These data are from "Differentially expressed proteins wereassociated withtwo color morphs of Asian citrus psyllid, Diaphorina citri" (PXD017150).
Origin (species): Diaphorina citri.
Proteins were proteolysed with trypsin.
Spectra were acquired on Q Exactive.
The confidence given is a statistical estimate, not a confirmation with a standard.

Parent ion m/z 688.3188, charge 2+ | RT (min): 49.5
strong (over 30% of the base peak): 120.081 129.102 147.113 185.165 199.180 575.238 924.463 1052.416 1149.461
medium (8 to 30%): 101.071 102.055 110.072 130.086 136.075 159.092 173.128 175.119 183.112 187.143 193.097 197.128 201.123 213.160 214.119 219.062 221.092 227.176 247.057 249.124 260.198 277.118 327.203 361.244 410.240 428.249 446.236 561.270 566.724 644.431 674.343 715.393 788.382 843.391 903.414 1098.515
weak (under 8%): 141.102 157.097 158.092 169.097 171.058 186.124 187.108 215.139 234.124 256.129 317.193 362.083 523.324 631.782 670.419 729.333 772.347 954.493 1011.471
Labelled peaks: {"175.119": "y1", "317.193": "y3", "446.236": "y4", "561.270": "y5", "674.343": "y6", "788.382": "y7", "903.414": "y8", "1052.416": "y9", "1149.461": "y10", "575.238": "y10++", "631.782": "y11++", "227.176": "b2", "158.092": "y1-NH3", "566.724": "y10-NH3++", "199.180": "a2", "362.083": "int. PC(mmts)D", "102.055": "E immonium"}
Proposed sequence: ILPC(mmts)DNLDEAAR - 0.99
Modifications: methylthio (MMTS) blocking on C4; Elemental formula: C56H94N16O20S2; Backbone bonds with an ion: 10 of 11; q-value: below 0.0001; From protein: Succinate--CoA ligase [ADP-forming] subunit beta, mitochondrial (LOC103507361, A0A1S3CXT8); Residues: 408-419; Taxon: Diaphorina citri; Precursor neutral mass: 1374.623 Da